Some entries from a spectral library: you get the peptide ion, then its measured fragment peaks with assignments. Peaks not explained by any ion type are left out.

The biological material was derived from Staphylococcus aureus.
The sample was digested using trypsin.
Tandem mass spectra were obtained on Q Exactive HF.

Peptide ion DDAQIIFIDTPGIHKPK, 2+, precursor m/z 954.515
147.1129 11 y1
200.1031 45 AQ internal
203.0664 12 a2
214.1554 7 QI-CO internal
217.0824 7 DT internal
227.1759 7 II internal
231.0614 54 b2
233.1648 11 IF-CO internal
242.1503 7 QI internal
244.1657 25 y2
261.1592 8 IF internal
266.1613 77 HK internal
274.1033 11 a3
284.0879 9 b3-H2O
302.0985 76 b3
313.1864 9 AQI internal
315.1303 12 DAQ internal
372.2607 13 y3
402.1610 8 a4
405.2241 19 PGIH internal
412.1468 16 b4-H2O
428.2139 9 DAQI internal
430.1571 100 b4
509.3186 18 y4
515.2460 9 a5
526.2142 14 b5-NH3
533.3195 48 PGIHK internal
543.2415 57 b5
656.3249 9 b6
776.4780 33 y7
877.5273 34 y8
992.5510 25 y9
1105.6360 28 y10
1252.7053 49 y11
1365.7909 33 y12
1478.8770 10 y13
Assignment confidence: high